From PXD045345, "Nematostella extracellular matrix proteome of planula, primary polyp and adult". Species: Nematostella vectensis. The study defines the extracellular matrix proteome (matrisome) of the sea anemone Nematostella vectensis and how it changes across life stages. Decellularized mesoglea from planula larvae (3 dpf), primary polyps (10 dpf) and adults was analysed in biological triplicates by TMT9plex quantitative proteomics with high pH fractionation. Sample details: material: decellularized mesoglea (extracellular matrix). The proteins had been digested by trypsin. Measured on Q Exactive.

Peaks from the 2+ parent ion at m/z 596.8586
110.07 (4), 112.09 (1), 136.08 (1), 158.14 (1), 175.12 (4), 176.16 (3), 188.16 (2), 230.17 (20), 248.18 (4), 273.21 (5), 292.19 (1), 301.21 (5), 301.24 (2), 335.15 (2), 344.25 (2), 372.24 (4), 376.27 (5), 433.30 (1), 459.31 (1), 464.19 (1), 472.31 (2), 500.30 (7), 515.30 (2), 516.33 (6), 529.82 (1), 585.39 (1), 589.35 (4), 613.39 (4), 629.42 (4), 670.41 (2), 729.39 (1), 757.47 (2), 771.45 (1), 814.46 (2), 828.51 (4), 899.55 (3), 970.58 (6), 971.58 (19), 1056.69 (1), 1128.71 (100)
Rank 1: [TMT6plex]-AAQLGM[Oxidation]K[TMT6plex] - 90%
Formula: C46[13C]8H95N11[15N]2O14S | Error: -2.1 ppm | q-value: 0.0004 | Protein: Dihydrolipoyl dehydrogenase (NEMVEDRAFT_v1g177276, A7RFT6) | Location: 62-68 | Protein's organism: Nematostella vectensis | Precursor neutral mass: 1191.703 Da
Fragment ions: 376.27 y1, 301.21 b1, 372.24 b2, 500.30 b3, 613.39 b4, 670.41 b5, 459.31 y2-CH4SO, 516.33 y3-CH4SO, 629.42 y4-CH4SO, 757.47 y5-CH4SO, 828.51 y6-CH4SO, 273.21 a1, 344.25 a2, 472.31 a3, 585.39 a4, 230.17 cleaved tag